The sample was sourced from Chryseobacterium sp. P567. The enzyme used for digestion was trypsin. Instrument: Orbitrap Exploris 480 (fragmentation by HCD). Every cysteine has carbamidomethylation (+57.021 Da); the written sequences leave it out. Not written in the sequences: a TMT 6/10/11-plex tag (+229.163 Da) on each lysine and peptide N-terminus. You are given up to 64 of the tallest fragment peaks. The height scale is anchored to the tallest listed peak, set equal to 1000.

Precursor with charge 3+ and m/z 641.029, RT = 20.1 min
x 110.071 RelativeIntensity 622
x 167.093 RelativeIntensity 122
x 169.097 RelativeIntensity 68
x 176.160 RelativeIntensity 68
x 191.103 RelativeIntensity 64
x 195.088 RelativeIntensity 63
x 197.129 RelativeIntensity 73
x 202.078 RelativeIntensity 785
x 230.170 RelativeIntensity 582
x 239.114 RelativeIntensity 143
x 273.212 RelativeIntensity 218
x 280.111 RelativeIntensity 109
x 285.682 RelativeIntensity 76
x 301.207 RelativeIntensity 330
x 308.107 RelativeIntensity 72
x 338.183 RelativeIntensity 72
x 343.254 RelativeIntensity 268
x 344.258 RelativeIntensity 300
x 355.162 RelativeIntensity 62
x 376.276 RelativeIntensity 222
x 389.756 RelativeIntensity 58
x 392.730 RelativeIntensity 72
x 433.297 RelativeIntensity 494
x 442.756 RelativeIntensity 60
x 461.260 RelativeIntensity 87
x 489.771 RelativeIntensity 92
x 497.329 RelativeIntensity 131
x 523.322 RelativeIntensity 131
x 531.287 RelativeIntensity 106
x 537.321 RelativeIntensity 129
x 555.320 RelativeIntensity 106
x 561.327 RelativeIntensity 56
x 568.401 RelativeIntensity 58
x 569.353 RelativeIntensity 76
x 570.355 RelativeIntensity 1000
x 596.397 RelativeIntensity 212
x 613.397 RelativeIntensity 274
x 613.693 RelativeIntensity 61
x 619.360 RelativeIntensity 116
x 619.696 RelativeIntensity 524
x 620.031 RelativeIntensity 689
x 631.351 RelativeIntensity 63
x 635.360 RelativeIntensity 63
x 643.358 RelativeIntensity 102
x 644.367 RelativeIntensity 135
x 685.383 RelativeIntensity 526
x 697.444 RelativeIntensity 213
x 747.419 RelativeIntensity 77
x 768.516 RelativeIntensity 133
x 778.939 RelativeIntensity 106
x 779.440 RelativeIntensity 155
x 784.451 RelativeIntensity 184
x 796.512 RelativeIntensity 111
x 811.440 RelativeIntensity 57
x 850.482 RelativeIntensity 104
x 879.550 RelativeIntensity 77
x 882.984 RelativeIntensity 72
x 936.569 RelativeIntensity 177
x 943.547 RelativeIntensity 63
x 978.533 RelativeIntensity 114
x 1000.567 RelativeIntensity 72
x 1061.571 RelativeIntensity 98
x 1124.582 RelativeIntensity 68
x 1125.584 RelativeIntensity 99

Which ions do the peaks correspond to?
570.355 y3 | 620.031 p-CH4SO+++ iso1 | 110.071 imm(H) | 230.170 whole tag | 685.383 y4 | 619.696 p-CH4SO+++ | 433.297 y2 | 301.207 b1 | 376.276 y1 | 273.212 a1 | 697.444 b5 | 596.397 b4 | 784.451 y5 | 936.569 b8-CH4SO | 768.516 a6 | 497.329 b3 | 167.093 internal GH-CO | 978.533 y7 | 796.512 b6 | 1061.571 y8-CH4SO | 489.771 y7++ | 461.260 y6++ | 879.550 b7-CH4SO | 285.682 y3++ | 197.129 internal PV | 392.730 y5++ | 1000.567 b8 | 195.088 internal GH | 943.547 b7 | 635.360 p-NH3+++ | 568.401 a4

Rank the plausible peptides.
APVVTVM(+15.99)GHVDHGK
Conf.: 99%